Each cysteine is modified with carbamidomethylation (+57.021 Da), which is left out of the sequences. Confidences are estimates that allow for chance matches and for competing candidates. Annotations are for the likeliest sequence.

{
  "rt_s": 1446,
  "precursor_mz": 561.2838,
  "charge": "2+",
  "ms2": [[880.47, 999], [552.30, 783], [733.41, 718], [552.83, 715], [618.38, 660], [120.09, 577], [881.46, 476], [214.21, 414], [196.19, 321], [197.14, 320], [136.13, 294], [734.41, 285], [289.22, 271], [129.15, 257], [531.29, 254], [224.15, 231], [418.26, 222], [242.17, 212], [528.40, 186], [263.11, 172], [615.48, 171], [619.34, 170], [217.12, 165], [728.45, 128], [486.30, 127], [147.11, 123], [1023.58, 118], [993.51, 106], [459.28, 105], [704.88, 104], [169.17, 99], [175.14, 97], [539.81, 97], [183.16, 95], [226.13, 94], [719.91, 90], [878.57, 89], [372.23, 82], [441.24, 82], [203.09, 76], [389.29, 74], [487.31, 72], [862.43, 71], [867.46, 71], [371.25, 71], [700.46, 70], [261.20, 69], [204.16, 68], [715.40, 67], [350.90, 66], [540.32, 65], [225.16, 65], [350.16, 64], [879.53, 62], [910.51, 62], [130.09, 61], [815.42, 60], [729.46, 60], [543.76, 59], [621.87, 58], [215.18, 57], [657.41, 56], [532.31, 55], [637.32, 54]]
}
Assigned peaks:
m/z 175.14: y1 +R
m/z 289.22: y2 +N
m/z 418.26: y3 +E
m/z 531.29: y4 +L
m/z 618.38: y5 +S
m/z 733.41: y6 +D
m/z 880.47: y7 +F
m/z 993.51: y8 +L
m/z 242.17: b2 +QL
m/z 389.29: b3 +F
m/z 715.40: y6-H2O
m/z 862.43: y7-H2O
m/z 224.15: b2-H2O
m/z 371.25: b3-H2O
m/z 372.23: b3-NH3
m/z 486.30: b4-H2O
m/z 815.42: b7-H2O
m/z 214.21: a2
m/z 552.30: prec-H2O++
m/z 120.09: Imm-F
m/z 532.31: y4 isotope
m/z 619.34: y5 isotope
m/z 734.41: y6 isotope
m/z 881.46: y7 isotope
Best hit: QLFDSLENR [99%]
Modified residues: none
Theoretical neutral mass: 1120.5513 Da
Intensity explained: 58%
Organism: Nitrosopumilus maritimus
Stretches of unproven order: none

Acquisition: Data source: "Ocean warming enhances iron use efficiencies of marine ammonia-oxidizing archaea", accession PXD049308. The sample under study is from Nitrosopumilus maritimus SCM1. Experimental condition: strain: SCM1; material: whole cells; medium: trace metal clean medium with 1 mM ammonia. The proteins underwent trypsin digestion. Tandem mass spectra were obtained on Orbitrap Fusion. Fragments were measured at unit resolution, so match them within 0.5 m/z.